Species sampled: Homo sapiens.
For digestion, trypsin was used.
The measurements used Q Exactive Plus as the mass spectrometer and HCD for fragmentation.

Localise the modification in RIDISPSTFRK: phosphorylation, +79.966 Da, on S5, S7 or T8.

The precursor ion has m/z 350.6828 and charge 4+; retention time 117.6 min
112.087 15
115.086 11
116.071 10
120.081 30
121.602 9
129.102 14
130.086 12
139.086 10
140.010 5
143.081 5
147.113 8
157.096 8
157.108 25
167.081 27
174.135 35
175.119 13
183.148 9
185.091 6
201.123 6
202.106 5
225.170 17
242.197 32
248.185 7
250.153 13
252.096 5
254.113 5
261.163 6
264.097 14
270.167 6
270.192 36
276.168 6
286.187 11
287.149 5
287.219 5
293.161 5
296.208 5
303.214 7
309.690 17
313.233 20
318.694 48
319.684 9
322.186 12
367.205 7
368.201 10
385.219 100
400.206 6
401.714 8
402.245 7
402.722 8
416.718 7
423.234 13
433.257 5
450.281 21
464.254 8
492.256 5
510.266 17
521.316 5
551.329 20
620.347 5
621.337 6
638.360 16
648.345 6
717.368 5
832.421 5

On the basis of y(5)++ at 319.684 and y(5) at 638.360, the site that fits is S5, not S7. Putting the modification on S5 matches y(5)++ at 319.684, y(4) at 551.329 and y(5) at 638.360; putting it on T8 does not. The modification is on S5: RIDIS[Phospho]PSTFRK.

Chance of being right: 99%
Fragment annotation: 147.113 (y(1)), 303.214 (y(2)), 450.281 (y(3)), 551.329 (y(4)), 276.168 (y(4)++), 638.360 (y(5)), 319.684 (y(5)++), 270.192 (b(2)), 385.219 (b(3)), 129.102 (y(1)-H2O), 130.086 (y(1)-NH3), 286.187 (y(2)-NH3), 433.257 (y(3)-NH3), 620.347 (y(5)-H2O), 621.337 (y(5)-NH3), 402.722 (y(7)-H3PO4++), 367.205 (b(3)-H2O), 242.197 (a(2)), 157.096 (int. PS-CO), 167.081 (int. PS-H2O), 185.091 (int. PS), 492.256 (int. STFR), 112.087 (imm. R-NH3), 120.081 (imm. F)